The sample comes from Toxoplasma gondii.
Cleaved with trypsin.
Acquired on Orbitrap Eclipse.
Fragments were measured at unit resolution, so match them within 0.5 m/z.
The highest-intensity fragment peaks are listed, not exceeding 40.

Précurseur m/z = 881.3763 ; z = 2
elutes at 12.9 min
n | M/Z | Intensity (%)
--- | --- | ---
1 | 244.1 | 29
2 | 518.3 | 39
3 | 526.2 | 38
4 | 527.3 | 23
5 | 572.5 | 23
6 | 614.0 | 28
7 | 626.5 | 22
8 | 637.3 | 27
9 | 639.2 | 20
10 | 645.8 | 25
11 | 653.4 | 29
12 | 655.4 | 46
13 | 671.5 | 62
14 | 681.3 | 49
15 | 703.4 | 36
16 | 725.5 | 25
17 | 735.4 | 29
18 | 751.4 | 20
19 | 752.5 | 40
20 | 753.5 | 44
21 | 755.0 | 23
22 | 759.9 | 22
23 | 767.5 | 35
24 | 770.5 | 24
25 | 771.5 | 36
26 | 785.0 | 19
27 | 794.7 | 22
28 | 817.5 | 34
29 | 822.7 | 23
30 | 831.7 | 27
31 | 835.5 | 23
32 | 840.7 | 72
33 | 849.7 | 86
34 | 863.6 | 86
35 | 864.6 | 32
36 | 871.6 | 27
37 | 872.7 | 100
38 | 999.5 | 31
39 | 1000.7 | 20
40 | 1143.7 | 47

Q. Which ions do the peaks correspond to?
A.
y5 518.3
y6 +H 655.4
y7 +D 770.5
y8 +T 871.6
y10 +GA 999.5
y12 +GS 1143.7
y12 2+ 572.5
y13 2+ +M(ox) 645.8
y14 2+ +D 703.4
y15 2+ +I 759.9
b2 +EN 244.1
b16 2+ 794.7
a7 735.4
prec-H2O 2+ 872.7
y10 iso1 1000.7

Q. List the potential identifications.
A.
  ENIDM(ox)GSGATDHSAANR (0.99)

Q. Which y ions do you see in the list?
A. y5, y6, y7, y8, y10, y12, y13, y14 and y15.

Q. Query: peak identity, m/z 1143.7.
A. The ion y12 gives the peak at m/z 1143.7; it corresponds to the last 12 residues (GSGATDHSAANR), charge 1+.